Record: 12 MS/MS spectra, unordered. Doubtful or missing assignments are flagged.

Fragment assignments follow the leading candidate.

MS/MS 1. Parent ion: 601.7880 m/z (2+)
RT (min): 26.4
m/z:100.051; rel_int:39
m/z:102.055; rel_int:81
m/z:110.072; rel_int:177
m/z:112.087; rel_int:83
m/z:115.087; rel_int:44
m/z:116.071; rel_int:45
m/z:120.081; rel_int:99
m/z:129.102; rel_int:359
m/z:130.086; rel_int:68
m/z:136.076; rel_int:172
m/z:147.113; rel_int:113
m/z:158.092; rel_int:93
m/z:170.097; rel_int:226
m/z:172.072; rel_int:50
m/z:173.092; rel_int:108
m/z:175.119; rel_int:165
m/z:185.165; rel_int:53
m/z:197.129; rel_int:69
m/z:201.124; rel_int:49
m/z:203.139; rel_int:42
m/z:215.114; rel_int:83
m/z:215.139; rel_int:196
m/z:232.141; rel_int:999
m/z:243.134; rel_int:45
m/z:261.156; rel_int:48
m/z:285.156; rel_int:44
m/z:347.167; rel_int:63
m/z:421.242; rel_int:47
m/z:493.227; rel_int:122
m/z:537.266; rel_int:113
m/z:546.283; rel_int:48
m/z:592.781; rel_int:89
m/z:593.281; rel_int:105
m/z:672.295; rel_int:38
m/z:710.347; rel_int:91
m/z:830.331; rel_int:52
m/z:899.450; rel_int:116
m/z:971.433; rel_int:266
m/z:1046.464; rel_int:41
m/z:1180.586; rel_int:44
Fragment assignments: y1 +R (175.119), y2 +G (232.141), y3 +D (347.167), y6 +SYI (710.347), y9 2+ +LLD(na) (537.266), b2 +EL (243.134), b4 +LD(na) (493.227), b8 (971.433), y1-NH3 (158.092), y2-NH3 (215.114), y7-NH3 (830.331), a1 (102.055), a2 (215.139), parent-H2O 2+ (592.781), R-NH3 immonium (112.087), Y immonium (136.076), parent-H2O 2+ 13C (593.281)
First choice: ELLDSYIDGR and a sodium ion in place of a proton (+21.982 Da), position not fixed by the fragments 0.90
Protein match: Prothrombin (F2, F7BFJ1) | Protein's organism: Equus caballus

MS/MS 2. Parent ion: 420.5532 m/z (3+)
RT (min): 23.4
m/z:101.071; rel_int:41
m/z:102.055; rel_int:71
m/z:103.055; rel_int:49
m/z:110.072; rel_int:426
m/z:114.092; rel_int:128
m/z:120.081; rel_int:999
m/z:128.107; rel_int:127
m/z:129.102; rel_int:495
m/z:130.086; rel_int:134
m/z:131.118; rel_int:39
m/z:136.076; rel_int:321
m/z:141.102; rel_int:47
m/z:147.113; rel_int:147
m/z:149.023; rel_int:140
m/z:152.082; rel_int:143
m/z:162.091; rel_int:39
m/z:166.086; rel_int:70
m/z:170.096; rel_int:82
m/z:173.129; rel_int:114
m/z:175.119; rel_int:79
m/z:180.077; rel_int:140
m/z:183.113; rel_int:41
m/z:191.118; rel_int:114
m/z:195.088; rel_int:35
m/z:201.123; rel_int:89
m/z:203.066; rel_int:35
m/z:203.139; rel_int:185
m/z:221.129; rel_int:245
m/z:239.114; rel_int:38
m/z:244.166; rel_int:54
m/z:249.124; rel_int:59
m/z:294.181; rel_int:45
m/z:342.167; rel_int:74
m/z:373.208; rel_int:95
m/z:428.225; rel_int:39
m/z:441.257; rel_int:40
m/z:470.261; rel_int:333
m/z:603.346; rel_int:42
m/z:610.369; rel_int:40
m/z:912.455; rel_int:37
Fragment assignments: y1 +K (147.113), y3 +PE (373.208), y4 +P (470.261), y8 (912.455), b2 +VT (201.123), y1-H2O (129.102), y1-NH3 (130.086), b2-H2O (183.113), a2 (173.129), int. TF-CO (221.129), int. TF (249.124), E immonium (102.055), H immonium (110.072), F immonium (120.081)
First choice: VTFAFSHPPEK 0.99
Theoretical neutral mass: 1258.6346 Da | Protein match: Adhesion G protein-coupled receptor E5 (ADGRE5, F6T9B3) | Protein's organism: Equus caballus

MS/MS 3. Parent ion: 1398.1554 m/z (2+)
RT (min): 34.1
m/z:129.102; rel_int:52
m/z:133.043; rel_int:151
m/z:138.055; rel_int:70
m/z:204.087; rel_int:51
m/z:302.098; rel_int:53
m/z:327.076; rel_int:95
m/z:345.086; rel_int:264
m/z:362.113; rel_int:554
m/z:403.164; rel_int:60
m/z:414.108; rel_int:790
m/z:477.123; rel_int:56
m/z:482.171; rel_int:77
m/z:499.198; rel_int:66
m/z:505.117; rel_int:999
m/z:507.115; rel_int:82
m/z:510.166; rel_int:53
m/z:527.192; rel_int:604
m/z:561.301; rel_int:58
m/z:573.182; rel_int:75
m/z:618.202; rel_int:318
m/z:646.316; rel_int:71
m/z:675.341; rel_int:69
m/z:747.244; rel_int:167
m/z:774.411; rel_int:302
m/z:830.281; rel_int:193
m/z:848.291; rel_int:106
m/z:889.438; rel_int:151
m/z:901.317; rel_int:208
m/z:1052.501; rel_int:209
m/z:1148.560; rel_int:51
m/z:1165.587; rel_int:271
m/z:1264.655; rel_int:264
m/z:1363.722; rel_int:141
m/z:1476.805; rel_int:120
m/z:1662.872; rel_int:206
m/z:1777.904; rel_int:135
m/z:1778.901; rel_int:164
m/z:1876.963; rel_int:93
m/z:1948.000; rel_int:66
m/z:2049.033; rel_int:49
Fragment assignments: y4 (561.301), y5 +N (675.341), y6 +V (774.411), y7 +D (889.438), y8 +Y (1052.501), y9 +L (1165.587), y10 +V (1264.655), y11 +V (1363.722), y12 +L (1476.805), y14 +GE (1662.872), y15 +D (1777.904), y16 +V (1876.963), y17 +A (1948.000), b3 +C(pyrocam)SN (345.086), b4 +C(cam) (505.117), b5 +L (618.202), b6 +E (747.244), b7 +T (848.291), y1-H2O (129.102), y9-NH3 (1148.560), b3-H2O (327.076), b7-H2O (830.281), b8-H2O (901.317), a4 (477.123), int. DGE (302.098), int. SNC(cam) (362.113), int. C(cam)LE (403.164), C(cam) immonium (133.043), y15 13C (1778.901)
First choice: C(pyrocam)SNC(cam)LETAVDGELVVLYDVNREEK 0.70

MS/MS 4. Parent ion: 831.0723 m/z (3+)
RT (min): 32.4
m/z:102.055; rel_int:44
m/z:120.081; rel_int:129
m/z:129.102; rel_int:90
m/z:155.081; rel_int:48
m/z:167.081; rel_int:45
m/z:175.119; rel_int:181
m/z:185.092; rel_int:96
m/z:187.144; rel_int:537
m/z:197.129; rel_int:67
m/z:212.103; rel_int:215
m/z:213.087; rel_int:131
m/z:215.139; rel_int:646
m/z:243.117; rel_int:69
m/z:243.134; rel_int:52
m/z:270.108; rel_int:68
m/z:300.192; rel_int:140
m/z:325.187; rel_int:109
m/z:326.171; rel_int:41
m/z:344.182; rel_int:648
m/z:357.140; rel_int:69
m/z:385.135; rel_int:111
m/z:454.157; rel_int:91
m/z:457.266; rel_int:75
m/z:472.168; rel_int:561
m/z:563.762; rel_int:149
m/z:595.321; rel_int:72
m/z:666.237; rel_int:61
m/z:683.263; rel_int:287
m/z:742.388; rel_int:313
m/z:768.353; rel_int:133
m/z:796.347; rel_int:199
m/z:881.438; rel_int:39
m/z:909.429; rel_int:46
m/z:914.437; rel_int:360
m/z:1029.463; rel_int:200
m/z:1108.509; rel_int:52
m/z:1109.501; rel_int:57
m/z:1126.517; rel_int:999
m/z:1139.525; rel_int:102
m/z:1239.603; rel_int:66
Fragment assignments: y1 +R (175.119), y5 (595.321), y6 +F (742.388), y8 +GD (914.437), y9 +D (1029.463), y10 +P (1126.517), y10 2+ (563.762), y11 +I (1239.603), b2 +TL (215.139), b3 +E (344.182), b4 +I (457.266), b11 (1139.525), y10-H2O (1108.509), b2-H2O (197.129), b3-H2O (326.171), b9-H2O (909.429), a2 (187.144), int. PG (155.081), int. DP-CO (185.092), int. DP (213.087), int. LE (243.134), int. PDG (270.108), int. PDGD (385.135), E immonium (102.055), F immonium (120.081)
First choice: TLEIPGNSDPN(deam)IIPDGDFSSFVR 0.85; TLEIPGN(deam)SDPNIIPDGDFSSFVR 0.10
The doubt is over which residue is modified.
Theoretical neutral mass: 2490.1914 Da | Protein match: C4a anaphylatoxin (LOC100059239, A0A9L0R7H5) | Protein's organism: Equus caballus

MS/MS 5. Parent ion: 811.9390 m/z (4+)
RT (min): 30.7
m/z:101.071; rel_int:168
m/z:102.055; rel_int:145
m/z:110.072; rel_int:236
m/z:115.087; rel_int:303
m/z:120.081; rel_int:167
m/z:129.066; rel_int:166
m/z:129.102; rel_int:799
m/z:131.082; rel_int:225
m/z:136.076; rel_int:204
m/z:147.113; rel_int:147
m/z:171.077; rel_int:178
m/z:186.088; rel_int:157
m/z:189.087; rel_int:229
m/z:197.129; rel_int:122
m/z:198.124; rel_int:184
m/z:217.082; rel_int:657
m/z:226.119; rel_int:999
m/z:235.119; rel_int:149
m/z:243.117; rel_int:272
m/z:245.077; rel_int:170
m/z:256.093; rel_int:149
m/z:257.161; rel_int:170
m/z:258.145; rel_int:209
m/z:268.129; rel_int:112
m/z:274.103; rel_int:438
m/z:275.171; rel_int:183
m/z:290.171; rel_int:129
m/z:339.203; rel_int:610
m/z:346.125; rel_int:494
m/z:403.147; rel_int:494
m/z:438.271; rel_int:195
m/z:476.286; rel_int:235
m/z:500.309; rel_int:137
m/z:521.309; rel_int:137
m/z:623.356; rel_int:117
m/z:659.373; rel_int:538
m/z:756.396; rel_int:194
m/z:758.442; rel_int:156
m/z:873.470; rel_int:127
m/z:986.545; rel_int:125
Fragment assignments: y1 +K (147.113), y2 +Q (275.171), y6 (659.373), y7 +V (758.442), y8 +D (873.470), y9 +L (986.545), b2 +(cam)-TD (274.103), b3 +E (403.147), y1-H2O (129.102), y2-H2O (257.161), y2-NH3 (258.145), b2-H2O (256.093), a1 (131.082), int. LPQ (339.203), int. PQLV (438.271), Q immonium (101.071), E immonium (102.055), H immonium (110.072)
First choice: (cam)-TDELPQLVTLPHPNLHGPEILDVPSTVQK 0.30

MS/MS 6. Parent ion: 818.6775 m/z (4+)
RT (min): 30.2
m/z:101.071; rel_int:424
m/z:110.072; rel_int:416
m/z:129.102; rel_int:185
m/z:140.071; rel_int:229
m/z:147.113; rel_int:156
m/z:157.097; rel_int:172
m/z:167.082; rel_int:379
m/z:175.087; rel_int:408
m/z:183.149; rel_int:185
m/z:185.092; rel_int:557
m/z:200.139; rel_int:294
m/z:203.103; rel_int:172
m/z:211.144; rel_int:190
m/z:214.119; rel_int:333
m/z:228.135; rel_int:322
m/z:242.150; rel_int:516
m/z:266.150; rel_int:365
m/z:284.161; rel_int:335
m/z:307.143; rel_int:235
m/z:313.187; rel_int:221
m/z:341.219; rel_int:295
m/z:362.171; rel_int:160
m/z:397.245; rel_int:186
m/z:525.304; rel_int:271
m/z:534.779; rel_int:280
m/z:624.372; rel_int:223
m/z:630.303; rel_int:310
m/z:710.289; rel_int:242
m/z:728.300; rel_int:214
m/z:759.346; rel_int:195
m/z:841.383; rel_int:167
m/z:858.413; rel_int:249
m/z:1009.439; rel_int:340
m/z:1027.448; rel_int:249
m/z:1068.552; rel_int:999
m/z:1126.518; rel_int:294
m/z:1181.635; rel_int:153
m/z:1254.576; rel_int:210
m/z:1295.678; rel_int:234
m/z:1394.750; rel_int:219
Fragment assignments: y1 +K (147.113), y2 +C(cam) (307.143), y5 +HSV (630.303), y6 +E (759.346), y7 +V (858.413), y9 +PI (1068.552), y9 2+ (534.779), y10 +L (1181.635), y11 +N (1295.678), y12 +V (1394.750), b6 (728.300), b7 +I (841.383), b9 +GE (1027.448), b10 +V (1126.518), b11 +Q (1254.576), y1-H2O (129.102), b6-H2O (710.289), b9-H2O (1009.439), a2 (203.103), int. PS-CO (157.097), int. PS-H2O (167.082), int. LP-CO (183.149), int. PS (185.092), int. VQ-CO (200.139), int. LP (211.144), int. VN (214.119), int. VQ (228.135), int. LQ (242.150), int. PSV-H2O (266.150), int. PSV (284.161), int. VVN (313.187), int. VLQ (341.219), int. PSVL (397.245), int. PSVLQ (525.304), int. PSVLQV (624.372), Q immonium (101.071), H immonium (110.072)
First choice: ETW(ox)TGHIGEVQPSVLQVVNLPIVEHSVC(cam)K 0.65; ETWTGH(ox)IGEVQPSVLQVVNLPIVEHSVC(cam)K 0.10
The doubt is over which residue is modified.

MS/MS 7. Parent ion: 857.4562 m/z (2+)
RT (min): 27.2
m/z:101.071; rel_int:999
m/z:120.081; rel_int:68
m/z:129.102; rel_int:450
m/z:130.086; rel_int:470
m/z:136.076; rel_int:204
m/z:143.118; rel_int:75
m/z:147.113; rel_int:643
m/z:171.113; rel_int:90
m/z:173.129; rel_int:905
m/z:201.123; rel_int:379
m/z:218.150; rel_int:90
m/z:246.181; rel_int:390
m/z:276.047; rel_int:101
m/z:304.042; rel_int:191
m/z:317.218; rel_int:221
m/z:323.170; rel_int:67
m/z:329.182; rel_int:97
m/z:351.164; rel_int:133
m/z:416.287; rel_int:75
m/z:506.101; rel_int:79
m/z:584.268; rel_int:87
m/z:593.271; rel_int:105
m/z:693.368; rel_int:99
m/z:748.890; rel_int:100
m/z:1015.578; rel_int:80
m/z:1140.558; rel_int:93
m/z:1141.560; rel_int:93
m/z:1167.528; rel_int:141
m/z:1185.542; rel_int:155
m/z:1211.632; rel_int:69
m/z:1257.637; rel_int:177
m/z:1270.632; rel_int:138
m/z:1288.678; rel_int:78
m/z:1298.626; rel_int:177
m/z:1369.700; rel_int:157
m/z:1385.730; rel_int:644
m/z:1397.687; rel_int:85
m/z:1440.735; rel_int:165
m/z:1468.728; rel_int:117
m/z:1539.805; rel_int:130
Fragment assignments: y1 +K (147.113), y2 +V (246.181), y3 +A (317.218), y4 +V (416.287), y12 (1288.678), y13 +P (1385.730), y13 2+ (693.368), b2 +SL (201.123), b3 +Q (329.182), b11 (1185.542), b12 +L (1298.626), b13 +V (1397.687), b14 +A (1468.728), y1-H2O (129.102), y1-NH3 (130.086), y14-NH3 2+ (748.890), b11-H2O (1167.528), a2 (173.129), a12 (1270.632), a13 (1369.700), a14 (1440.735), int. VA-CO (143.118), int. VA (171.113), Q immonium (101.071), Y immonium (136.076)
First choice: SLQPGSEYTVTLVAVK plus a sodium ion in place of a proton (+21.982 Da), site not determined 0.90
Protein match: Fibronectin (FN1, Q28377) | Protein's organism: Equus caballus

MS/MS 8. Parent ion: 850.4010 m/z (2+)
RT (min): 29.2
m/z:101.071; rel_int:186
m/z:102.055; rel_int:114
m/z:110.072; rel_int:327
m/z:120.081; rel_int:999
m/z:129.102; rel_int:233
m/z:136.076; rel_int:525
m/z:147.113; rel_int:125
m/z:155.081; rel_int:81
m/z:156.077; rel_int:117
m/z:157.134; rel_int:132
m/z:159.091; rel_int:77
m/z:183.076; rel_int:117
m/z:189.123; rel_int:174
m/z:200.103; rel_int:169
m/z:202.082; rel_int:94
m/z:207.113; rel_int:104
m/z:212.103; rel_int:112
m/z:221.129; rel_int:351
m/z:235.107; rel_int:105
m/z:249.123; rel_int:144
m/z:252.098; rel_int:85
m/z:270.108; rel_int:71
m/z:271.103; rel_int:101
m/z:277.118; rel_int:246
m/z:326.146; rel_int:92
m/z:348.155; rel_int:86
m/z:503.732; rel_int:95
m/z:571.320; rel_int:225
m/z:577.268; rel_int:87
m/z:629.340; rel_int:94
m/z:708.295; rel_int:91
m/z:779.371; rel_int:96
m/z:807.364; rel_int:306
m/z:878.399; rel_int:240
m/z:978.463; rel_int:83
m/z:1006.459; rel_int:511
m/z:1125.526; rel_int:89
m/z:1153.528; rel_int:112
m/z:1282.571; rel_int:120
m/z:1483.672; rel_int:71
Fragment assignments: y2 +LG (189.123), b6 (708.295), b7 +V (807.364), b8 +A (878.399), b9 +Q (1006.459), b9 2+ (503.732), b10 +F (1153.528), b10 2+ (577.268), b11 +E (1282.571), a7 (779.371), a9 (978.463), a10 (1125.526), int. AQ (200.103), int. FE-CO (249.123), int. FE (277.118), int. FEA (348.155), Q immonium (101.071), E immonium (102.055), F immonium (120.081), Y immonium (136.076)
First choice: DSGREYVAQFEASALG 0.90
Theoretical neutral mass: 1698.7849 Da | Protein match: Apolipoprotein A-I (APOA1, A0A9L0RR06) | Protein's organism: Equus caballus

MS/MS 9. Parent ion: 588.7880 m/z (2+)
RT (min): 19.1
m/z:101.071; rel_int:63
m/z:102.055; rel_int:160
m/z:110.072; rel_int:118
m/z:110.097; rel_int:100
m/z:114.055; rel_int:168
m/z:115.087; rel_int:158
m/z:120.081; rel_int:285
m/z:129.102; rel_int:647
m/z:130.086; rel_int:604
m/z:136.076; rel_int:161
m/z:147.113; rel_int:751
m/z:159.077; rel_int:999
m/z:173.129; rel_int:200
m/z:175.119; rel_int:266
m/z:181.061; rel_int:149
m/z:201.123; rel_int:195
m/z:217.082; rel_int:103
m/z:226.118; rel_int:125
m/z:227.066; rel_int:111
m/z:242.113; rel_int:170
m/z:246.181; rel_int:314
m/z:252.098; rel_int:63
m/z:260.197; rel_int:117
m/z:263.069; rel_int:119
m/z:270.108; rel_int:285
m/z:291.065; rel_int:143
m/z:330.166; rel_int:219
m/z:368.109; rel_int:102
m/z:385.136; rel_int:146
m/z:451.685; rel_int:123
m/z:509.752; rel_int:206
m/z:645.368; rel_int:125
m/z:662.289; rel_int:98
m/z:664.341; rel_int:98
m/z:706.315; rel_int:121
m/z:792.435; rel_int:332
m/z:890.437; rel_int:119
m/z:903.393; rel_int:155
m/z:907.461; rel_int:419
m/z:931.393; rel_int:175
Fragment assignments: y1 +K (147.113), y2 +V (246.181), y5 +NRE (645.368), y6 +F (792.435), y7 +D (907.461), b2 +(+26)-DQ (270.108), b3 +D (385.136), b7 (931.393), y1-H2O (129.102), y1-NH3 (130.086), y7-NH3 (890.437), y8-NH3 2+ (509.752), b2-H2O (252.098), b3-NH3 (368.109), a1 (114.055), a2 (242.113), a7 (903.393), Q immonium (101.071), E immonium (102.055), F immonium (120.081)
First choice: (+26)-DQDFNREVK 0.85
Theoretical neutral mass: 1175.5571 Da | Protein match: Prothrombin (F2, F7BFJ1) | Protein's organism: Equus caballus

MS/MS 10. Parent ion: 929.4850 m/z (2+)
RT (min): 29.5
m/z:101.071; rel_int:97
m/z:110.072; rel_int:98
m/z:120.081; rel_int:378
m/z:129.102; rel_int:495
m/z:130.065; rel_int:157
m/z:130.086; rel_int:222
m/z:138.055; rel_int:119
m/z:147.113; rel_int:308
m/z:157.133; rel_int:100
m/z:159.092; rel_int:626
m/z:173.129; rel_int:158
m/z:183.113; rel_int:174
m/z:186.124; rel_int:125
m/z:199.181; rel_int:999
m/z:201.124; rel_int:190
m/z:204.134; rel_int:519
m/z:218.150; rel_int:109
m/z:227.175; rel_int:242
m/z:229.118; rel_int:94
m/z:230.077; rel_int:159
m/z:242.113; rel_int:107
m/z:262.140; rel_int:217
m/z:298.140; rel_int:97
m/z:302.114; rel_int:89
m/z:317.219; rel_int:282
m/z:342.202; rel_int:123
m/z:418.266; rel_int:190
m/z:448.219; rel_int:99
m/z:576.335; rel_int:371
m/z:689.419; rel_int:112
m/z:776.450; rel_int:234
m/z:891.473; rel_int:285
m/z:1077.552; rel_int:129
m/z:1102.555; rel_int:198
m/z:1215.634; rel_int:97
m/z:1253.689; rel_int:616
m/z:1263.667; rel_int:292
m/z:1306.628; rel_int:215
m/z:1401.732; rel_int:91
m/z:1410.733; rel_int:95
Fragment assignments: no ion series assigned
First choice: no confident match

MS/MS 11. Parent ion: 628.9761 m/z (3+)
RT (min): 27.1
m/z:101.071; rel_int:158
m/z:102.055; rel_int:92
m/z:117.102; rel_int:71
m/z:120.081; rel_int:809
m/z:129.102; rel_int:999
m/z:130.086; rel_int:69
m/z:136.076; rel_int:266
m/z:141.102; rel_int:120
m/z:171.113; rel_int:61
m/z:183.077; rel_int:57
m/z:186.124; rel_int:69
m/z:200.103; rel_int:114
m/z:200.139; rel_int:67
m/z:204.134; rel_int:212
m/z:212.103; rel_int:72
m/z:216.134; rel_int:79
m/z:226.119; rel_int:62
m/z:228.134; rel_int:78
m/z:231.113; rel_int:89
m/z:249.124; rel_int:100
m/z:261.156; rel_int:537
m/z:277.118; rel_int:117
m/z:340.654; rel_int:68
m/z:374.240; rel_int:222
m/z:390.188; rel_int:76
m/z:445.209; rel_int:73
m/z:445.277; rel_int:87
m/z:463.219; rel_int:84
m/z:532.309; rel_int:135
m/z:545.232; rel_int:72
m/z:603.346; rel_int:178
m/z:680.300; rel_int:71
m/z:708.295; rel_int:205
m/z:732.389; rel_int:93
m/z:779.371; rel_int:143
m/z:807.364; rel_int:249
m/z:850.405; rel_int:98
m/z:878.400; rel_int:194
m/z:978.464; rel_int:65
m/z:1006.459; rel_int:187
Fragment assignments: no ion series assigned
First choice: none found

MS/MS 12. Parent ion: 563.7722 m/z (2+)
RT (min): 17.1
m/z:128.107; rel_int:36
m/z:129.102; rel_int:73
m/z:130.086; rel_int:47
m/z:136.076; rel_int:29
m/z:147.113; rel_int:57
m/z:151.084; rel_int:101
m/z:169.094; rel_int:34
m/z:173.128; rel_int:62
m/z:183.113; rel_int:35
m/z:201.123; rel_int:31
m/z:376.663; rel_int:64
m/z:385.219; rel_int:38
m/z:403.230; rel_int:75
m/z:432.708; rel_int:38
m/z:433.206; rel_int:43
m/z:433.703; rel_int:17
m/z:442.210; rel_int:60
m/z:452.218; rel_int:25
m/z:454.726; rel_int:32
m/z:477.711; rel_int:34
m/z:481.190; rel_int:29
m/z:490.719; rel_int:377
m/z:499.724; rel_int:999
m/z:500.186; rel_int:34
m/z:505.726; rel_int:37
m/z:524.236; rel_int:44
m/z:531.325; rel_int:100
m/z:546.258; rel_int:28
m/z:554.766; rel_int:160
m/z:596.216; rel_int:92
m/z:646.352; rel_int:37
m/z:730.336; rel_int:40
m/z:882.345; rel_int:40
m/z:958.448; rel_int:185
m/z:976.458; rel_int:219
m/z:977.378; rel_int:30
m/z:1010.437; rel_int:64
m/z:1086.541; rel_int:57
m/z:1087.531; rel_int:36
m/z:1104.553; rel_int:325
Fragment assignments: y1 +K (147.113), y4 +RLD (531.325), y5 +D (646.352), b2 +VT (201.123), b4 +E(na)E (481.190), b5 +D (596.216), b6 2+ +R (376.663), b7 2+ +L (433.206), b8 2+ +D (490.719), y1-H2O (129.102), y1-NH3 (130.086), y8-NH3 (1010.437), y8-NH3 2+ (505.726), b2-H2O (183.113), a2 (173.128), parent-H2O 2+ (554.766), int. DRL (385.219)
First choice: VTEEDRLDK and a sodium ion in place of a proton (+21.982 Da), position not fixed by the fragments 0.90
Protein match: Complement C3 (C3, A0A9L0RG95) | Protein's organism: Equus caballus

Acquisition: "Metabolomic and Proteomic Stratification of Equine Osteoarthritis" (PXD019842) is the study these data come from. Organism: Equus caballus. Synovial fluid treated with hyaluronidase and filtered; native or ProteoMiner-depleted; trypsin (plus Lys-C for depleted) digestion; nanoLC Q Exactive, 60, 90 or 120 min gradients. Protease used: trypsin. Spectrometer: Q Exactive.